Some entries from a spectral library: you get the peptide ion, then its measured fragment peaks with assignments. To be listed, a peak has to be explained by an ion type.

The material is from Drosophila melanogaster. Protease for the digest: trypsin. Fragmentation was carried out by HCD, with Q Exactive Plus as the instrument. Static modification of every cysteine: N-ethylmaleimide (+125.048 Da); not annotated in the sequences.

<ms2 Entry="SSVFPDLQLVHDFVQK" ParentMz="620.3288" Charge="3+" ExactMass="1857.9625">
<moz>129.10 130.09 147.08 147.11 157.06 175.07 201.12 213.09 228.13 229.12 242.15 256.13 257.16 258.15 274.14 275.17 326.17 374.24 454.23 521.31 529.28 567.32 613.85 614.35 636.34 666.38 671.36 711.38 719.89 773.39 784.91 793.42 872.46 985.55 1096.58 1113.61 1341.72</moz>
<rel>17 7 13 20 5 20 6 20 8 7 4 70 8 13 26 15 12 5 13 10 5 10 10 10 10 7 15 8 100 28 4 38 24 19 6 7 5</rel>
<label>"y_1-H2O" "y_1-NH3" "a_2" "y_1" "b_2-H2O" "b_2" "DL-CO internal" "PD internal" "VQ internal" "DL internal" "LQ internal" "b_3-H2O" "y_2-H2O" "y_2-NH3" "b_3" "y_2" "PDL internal" "y_3" "PDLQ internal" "y_4" "y_13^3" "PDLQL internal" "y_10^2" "y_10^2 M+1" "y_5" "PDLQLV internal" "y_11^2" "y_12-NH3^2" "y_12^2" "y_6" "y_13-NH3^2" "y_13^2" "y_7" "y_8" "y_9-NH3" "y_9" "y_11"</label>
</ms2>
Certainty: 0.99

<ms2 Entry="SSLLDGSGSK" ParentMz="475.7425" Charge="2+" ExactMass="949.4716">
<moz>84.08 86.10 129.10 130.09 147.08 147.11 175.07 199.18 201.12 227.18 270.14 288.16 388.71 435.22 466.74 550.25 663.33 776.42</moz>
<rel>28 100 35 11 16 25 18 6 7 4 20 8 5 11 7 30 35 17</rel>
<label>"immonium K-NH3" "immonium L/I" "y_1-H2O" "y_1-NH3" "a_2" "y_1" "b_2" "LL-CO internal" "SL internal" "LL internal" "b_3-H2O" "b_3" "y_8^2" "y_5" "precursor-H2O^2" "y_6" "y_7" "y_8"</label>
</ms2>
Certainty: 0.99

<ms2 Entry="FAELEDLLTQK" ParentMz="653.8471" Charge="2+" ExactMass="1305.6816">
<moz>101.07 102.06 120.08 129.10 147.11 191.12 197.13 201.09 201.12 215.14 219.11 225.12 229.12 230.11 243.13 245.08 258.14 275.17 348.16 376.22 471.25 489.30 602.39 717.41 828.45 846.46 959.54 1070.57 1088.58 1159.62</moz>
<rel>4 13 100 12 10 74 9 9 21 10 80 5 4 5 7 4 5 10 37 30 4 17 15 21 7 48 37 10 38 19</rel>
<label>"immonium Q" "immonium E" "immonium F" "y_1-H2O" "y_1" "a_2" "LT-H2O internal" "AE internal" "DL-CO internal" "LT internal" "b_2" "EL-H2O internal" "DL internal" "TQ internal" "EL internal" "ED internal" "y_2-NH3" "y_2" "b_3" "y_3" "LEDL internal" "y_4" "y_5" "y_6" "y_7-H2O" "y_7" "y_8" "y_9-H2O" "y_9" "y_10"</label>
</ms2>
Certainty: 0.99

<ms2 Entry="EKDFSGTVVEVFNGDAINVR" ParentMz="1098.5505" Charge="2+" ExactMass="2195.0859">
<moz>175.12 240.13 258.14 274.19 355.16 373.17 388.23 492.25 501.31 502.23 520.24 572.35 589.26 607.27 646.28 687.38 744.40 747.33 765.34 836.42 846.40 858.44 864.41 945.47 963.48 1005.51 1034.03 1074.51 1089.55 1092.52 1104.58 1173.58 1191.59 1215.61 1233.62 1332.69 1338.66 1431.76 1452.70 1532.80 1589.83 1624.75 1676.86 1823.93 1938.96</moz>
<rel>23 30 9 8 10 19 22 9 10 9 9 53 18 11 5 6 21 9 9 7 20 30 20 12 23 65 6 9 79 22 54 11 25 6 89 100 7 43 8 21 38 10 40 12 18</rel>
<label>"y_1" "b_2-H2O" "b_2" "y_2" "b_3-H2O" "b_3" "y_3" "a_4" "y_4" "b_4-H2O" "b_4" "y_5" "b_5-H2O" "b_5" "b_6-H2O" "y_6" "y_7" "b_7-H2O" "b_7" "a_8" "b_8-H2O" "y_8" "b_8" "b_9-H2O" "b_9" "y_9" "y_19^2" "b_10-H2O" "precursor-H2O^2" "b_10" "y_10" "b_11-H2O" "b_11" "y_11-H2O" "y_11" "y_12" "b_12" "y_13" "b_13" "y_14" "y_15" "b_15" "y_16" "y_17" "y_18"</label>
</ms2>
Certainty: 0.99

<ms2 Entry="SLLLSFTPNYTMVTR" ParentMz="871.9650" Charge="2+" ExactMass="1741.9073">
<moz>120.08 136.08 173.13 175.12 199.18 201.12 227.18 276.17 296.20 314.21 375.24 427.29 496.31 607.32 981.48 1082.53 1229.60 1298.62 1316.63 1429.72</moz>
<rel>25 14 24 22 9 58 9 6 10 62 5 8 5 4 100 53 43 7 73 19</rel>
<label>"immonium F" "immonium Y" "a_2" "y_1" "LL-CO internal" "b_2" "LL internal" "y_2" "b_3-H2O" "b_3" "y_3" "b_4" "b_5-H2O" "y_5" "y_8" "y_9" "y_10" "y_11-H2O" "y_11" "y_12"</label>
</ms2>
Certainty: 0.99